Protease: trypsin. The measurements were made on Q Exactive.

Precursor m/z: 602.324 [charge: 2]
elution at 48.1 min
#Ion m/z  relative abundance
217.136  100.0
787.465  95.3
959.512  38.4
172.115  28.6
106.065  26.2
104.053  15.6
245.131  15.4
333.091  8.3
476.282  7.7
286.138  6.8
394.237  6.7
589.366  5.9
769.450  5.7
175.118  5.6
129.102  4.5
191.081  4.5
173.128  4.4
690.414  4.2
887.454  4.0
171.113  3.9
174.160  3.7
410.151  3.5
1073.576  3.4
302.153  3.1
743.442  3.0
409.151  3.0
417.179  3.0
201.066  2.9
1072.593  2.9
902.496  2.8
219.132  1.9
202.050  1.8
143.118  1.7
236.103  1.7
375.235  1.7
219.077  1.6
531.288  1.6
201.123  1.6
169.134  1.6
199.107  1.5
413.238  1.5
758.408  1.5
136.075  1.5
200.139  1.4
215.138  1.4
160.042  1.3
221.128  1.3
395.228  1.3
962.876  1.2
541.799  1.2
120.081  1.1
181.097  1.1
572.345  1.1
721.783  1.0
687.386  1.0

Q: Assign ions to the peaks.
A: 104.053 is imm. M; 143.118 is internal IG-CO; 171.113 is internal IG; 173.128 is internal IS-CO; 175.118 is y(1); 181.097 is internal PT-H2O; 199.107 is internal PT; 201.123 is internal IS; 215.138 is internal TL; 217.136 is a(2); 245.131 is b(2); 286.138 is internal IGD; 302.153 is b(3); 375.235 is y(3); 394.237 is y(7) 2+; 413.238 is internal PTLT; 417.179 is b(4); 476.282 is y(4); 572.345 is y(5)-NH3; 589.366 is y(5); 690.414 is y(6); 769.450 is y(7)-H2O; 787.465 is y(7); 902.496 is y(8); 959.512 is y(9); 1072.593 is y(10)

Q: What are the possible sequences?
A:
#1 MIGDPTLTISR	99%

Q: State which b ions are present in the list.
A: b2, b3 and b4.

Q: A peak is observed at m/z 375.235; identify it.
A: m/z 375.235 corresponds to y(3), i.e. the last 3 residues (ISR), charge 1+.